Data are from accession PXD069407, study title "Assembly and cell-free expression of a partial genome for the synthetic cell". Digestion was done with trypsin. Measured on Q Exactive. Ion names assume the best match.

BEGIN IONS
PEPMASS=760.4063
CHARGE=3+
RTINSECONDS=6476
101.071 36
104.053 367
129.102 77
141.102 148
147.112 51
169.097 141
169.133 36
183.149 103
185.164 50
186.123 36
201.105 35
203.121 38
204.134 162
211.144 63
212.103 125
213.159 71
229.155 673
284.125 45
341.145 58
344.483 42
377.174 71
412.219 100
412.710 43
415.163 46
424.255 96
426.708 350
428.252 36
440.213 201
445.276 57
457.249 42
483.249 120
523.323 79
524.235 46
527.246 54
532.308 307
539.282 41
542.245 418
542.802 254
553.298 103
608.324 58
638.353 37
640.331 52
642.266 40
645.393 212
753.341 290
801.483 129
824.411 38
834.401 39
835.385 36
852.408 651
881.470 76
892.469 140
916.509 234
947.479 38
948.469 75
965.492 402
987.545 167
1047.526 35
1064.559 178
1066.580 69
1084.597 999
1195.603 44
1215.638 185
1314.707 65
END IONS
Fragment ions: 101.07 (imm Q); 104.05 (imm M); 129.10 (y(1)-H2O); 141.10 (internal-PA-CO); 147.11 (y(1)); 169.10 (internal-PA); 183.15 (a(2)); 185.16 (internal-VL-CO); 186.12 (y(2)-H2O); 204.13 (y(2)); 211.14 (b(2)); 212.10 (internal-PN); 213.16 (internal-VL); 284.13 (internal-PAD); 341.15 (internal-PADG); 415.16 (internal-MPAD); 424.26 (internal-PNVL); 428.25 (y(4)-NH3); 440.21 (internal-PADGV); 445.28 (y(4)); 523.32 (internal-PNVLV); 524.24 (b(5)-H2O); 532.31 (y(5)); 542.25 (b(5)); 542.80 (y(11)++); 553.30 (internal-PADGVI); 608.32 (y(12)++); 645.39 (y(6)); 753.34 (b(7)); 801.48 (y(8)); 824.41 (a(8)); 834.40 (b(8)-H2O); 835.39 (b(8)-NH3); 852.41 (b(8)); 916.51 (y(9)); 947.48 (b(9)-H2O); 948.47 (b(9)-NH3); 965.49 (b(9)); 987.55 (y(10)); 1047.53 (b(10)-NH3); 1064.56 (b(10)); 1066.58 (y(11)-H2O); 1084.60 (y(11)); 1195.60 (b(11)); 1215.64 (y(12)); 1314.71 (y(13))
Assignment: PIDTDPNVLVMPADGVISQLGK
P(correct): 99%
Not ruled out: none
Modified residues: none; Formula: C100H167N25O33S; Precursor error: +4.0 ppm; Bond coverage: 15 of 21; Protein: Phosphatidylserine decarboxylase proenzyme (psd, P0A8K3); Location: 77-98; Observed mass: 2278.197 Da